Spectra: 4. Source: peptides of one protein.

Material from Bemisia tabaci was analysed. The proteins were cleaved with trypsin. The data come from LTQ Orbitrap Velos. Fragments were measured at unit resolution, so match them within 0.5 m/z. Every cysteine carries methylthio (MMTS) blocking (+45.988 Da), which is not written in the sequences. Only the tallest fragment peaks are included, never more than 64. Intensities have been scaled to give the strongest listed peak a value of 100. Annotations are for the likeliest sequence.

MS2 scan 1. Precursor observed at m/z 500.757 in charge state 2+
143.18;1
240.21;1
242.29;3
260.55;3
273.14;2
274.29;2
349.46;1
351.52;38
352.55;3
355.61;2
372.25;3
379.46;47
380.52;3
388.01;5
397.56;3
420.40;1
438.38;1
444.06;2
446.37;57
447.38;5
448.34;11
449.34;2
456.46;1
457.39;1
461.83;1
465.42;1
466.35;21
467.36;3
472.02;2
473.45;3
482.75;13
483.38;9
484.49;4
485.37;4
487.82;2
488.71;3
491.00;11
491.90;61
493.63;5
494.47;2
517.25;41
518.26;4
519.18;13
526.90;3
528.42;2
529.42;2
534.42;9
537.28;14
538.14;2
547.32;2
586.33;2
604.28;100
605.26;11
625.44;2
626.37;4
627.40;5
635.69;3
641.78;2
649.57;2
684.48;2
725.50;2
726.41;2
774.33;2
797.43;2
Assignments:
604.28	y6
491.90	prec-H2O(2+)
446.37	y4
517.25	y5
466.35	b5-H2O
537.28	b6-H2O
605.26	y6 iso1
447.38	y4 iso1
518.26	y5 iso1
467.36	b5-H2O iso1
538.14	b6-H2O iso1
774.33	y8
586.33	y6-H2O
Leading candidate: EPGISAPSSR [near certain]

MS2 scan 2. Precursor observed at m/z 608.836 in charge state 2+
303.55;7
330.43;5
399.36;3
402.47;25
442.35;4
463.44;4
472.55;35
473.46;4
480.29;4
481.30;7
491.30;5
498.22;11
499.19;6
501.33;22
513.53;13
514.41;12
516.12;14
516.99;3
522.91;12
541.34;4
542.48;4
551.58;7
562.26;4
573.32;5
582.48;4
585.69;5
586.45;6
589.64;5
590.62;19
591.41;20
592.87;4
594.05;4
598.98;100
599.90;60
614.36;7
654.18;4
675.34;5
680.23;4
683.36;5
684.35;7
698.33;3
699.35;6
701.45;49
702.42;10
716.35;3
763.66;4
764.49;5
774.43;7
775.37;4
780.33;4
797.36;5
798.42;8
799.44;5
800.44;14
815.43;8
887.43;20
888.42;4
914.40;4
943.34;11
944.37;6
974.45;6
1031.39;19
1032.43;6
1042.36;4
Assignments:
701.45	y6
402.47	y3
501.33	y4
887.43	y8
1031.39	y10
516.12	b6
800.44	y7
498.22	b6-H2O
702.42	y6 iso1
815.43	b9
798.42	b9-NH3
614.36	y5
684.35	y6-NH3
974.45	y9
699.35	b8-NH3
1032.43	y10 iso1
797.36	b9-H2O
799.44	b9-NH3 iso1
683.36	y6-H2O
888.42	y8 iso1
914.40	b10
516.99	b6 iso1
698.33	b8-H2O
716.35	b8
Leading candidate: NAGSSVSLVVQR [near certain]

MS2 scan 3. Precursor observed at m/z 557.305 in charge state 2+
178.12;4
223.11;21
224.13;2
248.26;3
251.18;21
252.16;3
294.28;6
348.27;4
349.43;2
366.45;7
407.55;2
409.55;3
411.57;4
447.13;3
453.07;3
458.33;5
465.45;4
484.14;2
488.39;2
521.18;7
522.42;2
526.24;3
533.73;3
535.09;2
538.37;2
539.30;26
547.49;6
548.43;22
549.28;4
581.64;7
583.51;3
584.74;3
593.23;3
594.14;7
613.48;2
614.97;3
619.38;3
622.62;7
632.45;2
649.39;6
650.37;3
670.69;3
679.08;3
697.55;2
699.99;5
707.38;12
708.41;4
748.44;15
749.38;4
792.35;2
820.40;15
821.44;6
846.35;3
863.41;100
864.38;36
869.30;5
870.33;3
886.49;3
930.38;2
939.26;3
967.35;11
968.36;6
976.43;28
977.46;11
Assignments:
863.41	y7
864.38	y7 iso1
976.43	y8
548.43	prec-H2O(2+)
223.11	a2
251.18	b2
748.44	y6
820.40	b7
707.38	b6
967.35	b8
977.46	y8 iso1
649.39	y5
821.44	b7 iso1
968.36	b8 iso1
294.28	y2
749.38	y6 iso1
348.27	b3-H2O
708.41	b6 iso1
593.23	b5
650.37	y5 iso1
Leading candidate: HIDVQNLFK [near certain]

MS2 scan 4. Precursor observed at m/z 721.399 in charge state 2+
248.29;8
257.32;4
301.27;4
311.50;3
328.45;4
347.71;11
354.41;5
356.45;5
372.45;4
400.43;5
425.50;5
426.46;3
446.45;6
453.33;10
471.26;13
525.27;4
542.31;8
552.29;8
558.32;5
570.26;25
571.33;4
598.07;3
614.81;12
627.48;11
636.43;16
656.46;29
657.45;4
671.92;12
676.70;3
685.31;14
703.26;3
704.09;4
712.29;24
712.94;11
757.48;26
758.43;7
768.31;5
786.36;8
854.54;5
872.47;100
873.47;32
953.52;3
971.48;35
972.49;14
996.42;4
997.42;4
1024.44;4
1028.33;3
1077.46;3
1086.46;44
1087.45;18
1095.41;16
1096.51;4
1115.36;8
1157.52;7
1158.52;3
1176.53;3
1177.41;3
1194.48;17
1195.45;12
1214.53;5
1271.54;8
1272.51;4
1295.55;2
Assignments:
872.47	y8
1086.46	y10
971.48	y9
873.47	y8 iso1
656.46	y6
757.48	y7
570.26	b7
712.29	prec-H2O(2+)
1087.45	y10 iso1
1194.48	b13
1095.41	b12
636.43	y13(2+)
685.31	b8
972.49	y9 iso1
471.26	b6
671.92	y14(2+)
1195.45	b13 iso1
627.48	y13-H2O(2+)
453.33	b6-H2O
786.36	b9
552.29	b7-H2O
542.31	y5-NH3 or a7
248.29	y2
768.31	b9-H2O
854.54	y8-H2O
1096.51	b12 iso1
657.45	y6 iso1
996.42	b11
571.33	b7 iso1
1077.46	b12-H2O
1176.53	b13-H2O
953.52	y9-H2O
1177.41	b13-H2O iso1
1295.55	b14
Leading candidate: VAGGADVDTPIVVTK [near certain]

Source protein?
PDZ domain-containing protein (BEMITA_LOCUS12184, A0A9P0AKM1).

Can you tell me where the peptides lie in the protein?
VAGGADVDTPIVVTK (29-43), HIDVQNLFK (73-81), NAGSSVSLVVQR (82-93), EPGISAPSSR (94-103).

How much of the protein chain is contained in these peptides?
They cover 30% of the protein, 46 of its 152 residues.